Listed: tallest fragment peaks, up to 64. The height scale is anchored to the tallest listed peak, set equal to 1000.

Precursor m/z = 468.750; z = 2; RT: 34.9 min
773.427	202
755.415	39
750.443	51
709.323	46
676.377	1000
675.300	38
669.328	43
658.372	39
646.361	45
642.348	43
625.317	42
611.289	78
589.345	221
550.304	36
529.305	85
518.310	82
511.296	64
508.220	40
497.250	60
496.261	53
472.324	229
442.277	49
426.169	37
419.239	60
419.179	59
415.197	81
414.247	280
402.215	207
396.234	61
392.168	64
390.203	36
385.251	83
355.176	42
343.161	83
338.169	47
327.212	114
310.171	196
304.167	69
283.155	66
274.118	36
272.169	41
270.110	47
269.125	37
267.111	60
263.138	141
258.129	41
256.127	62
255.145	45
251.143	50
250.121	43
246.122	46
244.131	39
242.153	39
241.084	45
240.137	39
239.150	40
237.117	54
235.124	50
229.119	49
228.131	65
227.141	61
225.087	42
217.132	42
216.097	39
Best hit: YPSAVRPF (99%)
Modified residues: none
Calculated mass: 935.4865 Da
Intensity explained: 47%
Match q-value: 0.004
Termini: one end was not made by the enzyme
Order not fixed by the main ion series: P7-F8
Annotation: y6+ at 676.377, internal SAVR at 414.247, y5+ at 589.345, y3-NH3+ at 402.215, y7+ at 773.427, y2+ at 263.138, internal AVR at 327.212, y4+ at 518.310, internal PSAVR at 511.296, internal PSA at 256.127, y3+ at 419.239, y4-NH3++ at 251.143, y7-H2O+ at 755.415, y6-H2O+ at 658.372

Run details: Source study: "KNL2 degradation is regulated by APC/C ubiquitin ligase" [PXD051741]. This one is from Arabidopsis thaliana. Experimental condition: extract: IgG bead affinity purification, in-gel tryptic digest. The digestion used trypsin. Instrument | maXis.